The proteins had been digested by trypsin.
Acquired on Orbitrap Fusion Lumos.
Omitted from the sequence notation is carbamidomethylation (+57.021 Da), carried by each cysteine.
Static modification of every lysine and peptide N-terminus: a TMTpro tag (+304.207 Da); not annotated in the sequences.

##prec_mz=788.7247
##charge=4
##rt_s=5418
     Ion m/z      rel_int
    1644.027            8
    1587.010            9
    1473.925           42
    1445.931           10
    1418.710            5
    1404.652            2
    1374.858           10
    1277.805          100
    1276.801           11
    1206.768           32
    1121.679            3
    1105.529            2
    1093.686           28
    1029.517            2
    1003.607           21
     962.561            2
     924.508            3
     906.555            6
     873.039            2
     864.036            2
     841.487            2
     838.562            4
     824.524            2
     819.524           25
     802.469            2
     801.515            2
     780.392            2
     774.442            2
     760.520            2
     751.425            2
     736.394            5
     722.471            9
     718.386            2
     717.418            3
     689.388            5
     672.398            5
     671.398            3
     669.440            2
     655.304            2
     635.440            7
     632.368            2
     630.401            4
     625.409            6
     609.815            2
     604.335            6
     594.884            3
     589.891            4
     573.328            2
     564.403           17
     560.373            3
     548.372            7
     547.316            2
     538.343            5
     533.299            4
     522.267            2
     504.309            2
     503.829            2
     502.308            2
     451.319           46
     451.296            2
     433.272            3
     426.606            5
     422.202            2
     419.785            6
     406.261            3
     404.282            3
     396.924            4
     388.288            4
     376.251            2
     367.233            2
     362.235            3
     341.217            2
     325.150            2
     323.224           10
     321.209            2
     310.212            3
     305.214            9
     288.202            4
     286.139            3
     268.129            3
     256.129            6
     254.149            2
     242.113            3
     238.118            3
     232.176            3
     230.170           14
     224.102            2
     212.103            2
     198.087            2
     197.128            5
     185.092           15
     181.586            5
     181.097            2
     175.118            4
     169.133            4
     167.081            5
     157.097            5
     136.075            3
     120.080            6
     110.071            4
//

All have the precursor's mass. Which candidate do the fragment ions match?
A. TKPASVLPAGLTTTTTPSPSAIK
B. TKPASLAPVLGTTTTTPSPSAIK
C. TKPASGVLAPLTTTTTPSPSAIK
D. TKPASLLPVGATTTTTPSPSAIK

B, namely TKPASLAPVLGTTTTTPSPSAIK.

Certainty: 0.99
Annotated peaks:
internal PS-CO	157.10
internal PS-H2O	167.08
internal PV-CO	169.13
internal PS	185.09
internal PV	197.13
internal PAS-H2O	238.12
internal PAS	256.13
internal TPS-H2O	268.13
internal TPS	286.14
whole tag	305.21
internal PVL	310.21
internal PVLG	367.23
b1	406.26
b2++	419.79
y1	451.32
y7++	502.31
b4++	503.83
b5-H2O++	538.34
y2	564.40
b6-H2O++	594.88
b7-H2O++	630.40
y3	635.44
y4	722.47
y5-H2O	801.52
y5	819.52
b2	838.56
b12-H2O++	864.04
b12++	873.04
y6	906.56
y7	1003.61
b5	1093.69
b6	1206.77
b7	1277.81
b8	1374.86
a9	1445.93
b9	1473.93
b10	1587.01
b11	1644.03